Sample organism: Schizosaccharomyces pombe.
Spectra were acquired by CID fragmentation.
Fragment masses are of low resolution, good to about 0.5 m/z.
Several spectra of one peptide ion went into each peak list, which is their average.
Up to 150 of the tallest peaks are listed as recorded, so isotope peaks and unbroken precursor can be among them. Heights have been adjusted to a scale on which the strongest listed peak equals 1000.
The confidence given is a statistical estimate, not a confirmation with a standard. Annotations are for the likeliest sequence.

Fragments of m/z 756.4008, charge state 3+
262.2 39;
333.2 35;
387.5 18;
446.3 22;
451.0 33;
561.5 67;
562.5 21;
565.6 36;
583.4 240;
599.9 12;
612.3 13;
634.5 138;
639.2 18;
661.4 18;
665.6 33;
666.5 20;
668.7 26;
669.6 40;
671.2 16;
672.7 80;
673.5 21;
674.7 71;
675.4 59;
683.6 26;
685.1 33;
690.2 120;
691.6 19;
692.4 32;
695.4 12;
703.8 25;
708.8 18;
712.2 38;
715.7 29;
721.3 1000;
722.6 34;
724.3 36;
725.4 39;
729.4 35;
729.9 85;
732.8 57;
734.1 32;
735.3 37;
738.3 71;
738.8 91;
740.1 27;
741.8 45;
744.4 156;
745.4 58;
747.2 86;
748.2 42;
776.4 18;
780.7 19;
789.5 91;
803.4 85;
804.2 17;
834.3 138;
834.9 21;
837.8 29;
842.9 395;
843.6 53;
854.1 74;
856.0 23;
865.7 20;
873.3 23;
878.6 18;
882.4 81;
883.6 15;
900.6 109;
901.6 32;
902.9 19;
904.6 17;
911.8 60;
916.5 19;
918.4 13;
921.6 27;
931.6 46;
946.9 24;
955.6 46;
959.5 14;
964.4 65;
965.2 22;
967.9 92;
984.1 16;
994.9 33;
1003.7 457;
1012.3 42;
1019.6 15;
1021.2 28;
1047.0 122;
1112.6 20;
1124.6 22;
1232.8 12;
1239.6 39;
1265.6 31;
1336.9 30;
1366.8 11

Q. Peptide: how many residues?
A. The peptide is 21 residues long.

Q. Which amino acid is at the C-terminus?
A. Arginine, symbol R.

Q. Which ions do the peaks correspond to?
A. 1003.7 = b19(2+), 842.9 = y15(2+), 583.4 = b6, 834.3 = y15-H2O(2+) or y15-NH3(2+), 1047.0 = b20(2+), 690.2 = y6, 967.9 = b18(2+), 789.5 = b15(2+), 803.4 = y7, 672.7 = y12(2+), 854.1 = b16(2+), 931.6 = y8, 262.2 = y2, 333.2 = y3, 1265.6 = b12, 1336.9 = b13, 1021.2 = y19(2+), 446.3 = y4

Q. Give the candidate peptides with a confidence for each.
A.
1. LLLSGVPNEINDAQLEDLASR - 99%